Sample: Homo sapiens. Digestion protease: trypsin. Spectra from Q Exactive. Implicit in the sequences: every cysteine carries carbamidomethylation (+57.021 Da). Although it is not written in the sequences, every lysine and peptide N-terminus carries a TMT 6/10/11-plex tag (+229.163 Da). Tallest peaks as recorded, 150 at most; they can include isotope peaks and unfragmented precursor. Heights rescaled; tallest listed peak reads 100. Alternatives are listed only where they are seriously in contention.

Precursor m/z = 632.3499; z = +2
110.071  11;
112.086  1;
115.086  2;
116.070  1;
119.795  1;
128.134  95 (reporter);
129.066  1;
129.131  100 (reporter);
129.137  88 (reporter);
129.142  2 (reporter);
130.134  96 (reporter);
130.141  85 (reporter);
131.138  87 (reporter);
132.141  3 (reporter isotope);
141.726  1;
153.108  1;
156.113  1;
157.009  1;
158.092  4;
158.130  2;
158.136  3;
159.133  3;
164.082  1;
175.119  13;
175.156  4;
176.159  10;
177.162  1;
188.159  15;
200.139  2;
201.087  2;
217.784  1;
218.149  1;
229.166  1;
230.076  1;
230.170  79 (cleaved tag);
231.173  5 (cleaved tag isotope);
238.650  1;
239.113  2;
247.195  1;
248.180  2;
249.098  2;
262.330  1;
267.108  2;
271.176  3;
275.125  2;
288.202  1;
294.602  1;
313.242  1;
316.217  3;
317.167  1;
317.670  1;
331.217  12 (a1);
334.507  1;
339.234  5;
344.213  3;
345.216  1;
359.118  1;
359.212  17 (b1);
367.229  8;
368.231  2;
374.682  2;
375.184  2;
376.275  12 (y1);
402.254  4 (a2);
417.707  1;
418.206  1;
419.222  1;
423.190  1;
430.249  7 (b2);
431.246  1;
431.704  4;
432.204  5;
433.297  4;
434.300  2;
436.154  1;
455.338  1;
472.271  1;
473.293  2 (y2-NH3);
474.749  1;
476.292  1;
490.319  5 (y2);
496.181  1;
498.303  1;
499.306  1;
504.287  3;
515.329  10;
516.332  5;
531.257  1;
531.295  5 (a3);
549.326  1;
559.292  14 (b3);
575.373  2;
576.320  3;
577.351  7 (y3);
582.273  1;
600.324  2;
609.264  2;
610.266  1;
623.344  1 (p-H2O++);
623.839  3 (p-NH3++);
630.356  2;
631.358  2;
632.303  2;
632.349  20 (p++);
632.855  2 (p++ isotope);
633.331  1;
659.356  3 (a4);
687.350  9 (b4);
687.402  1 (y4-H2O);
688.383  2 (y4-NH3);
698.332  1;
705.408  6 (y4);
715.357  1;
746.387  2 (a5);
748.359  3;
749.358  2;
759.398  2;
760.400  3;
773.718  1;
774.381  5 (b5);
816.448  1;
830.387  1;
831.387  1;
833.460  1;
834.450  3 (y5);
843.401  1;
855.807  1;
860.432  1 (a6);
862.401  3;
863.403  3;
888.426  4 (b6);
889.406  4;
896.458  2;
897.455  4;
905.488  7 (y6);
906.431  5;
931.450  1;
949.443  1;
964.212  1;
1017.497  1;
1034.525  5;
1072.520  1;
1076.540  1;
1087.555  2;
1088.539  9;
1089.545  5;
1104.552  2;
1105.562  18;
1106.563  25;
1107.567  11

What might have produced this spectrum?
EAEQSNK
Estimated probability: 99%

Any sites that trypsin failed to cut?
Count: 0.

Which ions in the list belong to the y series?
y1, y2, y3, y4, y5 and y6.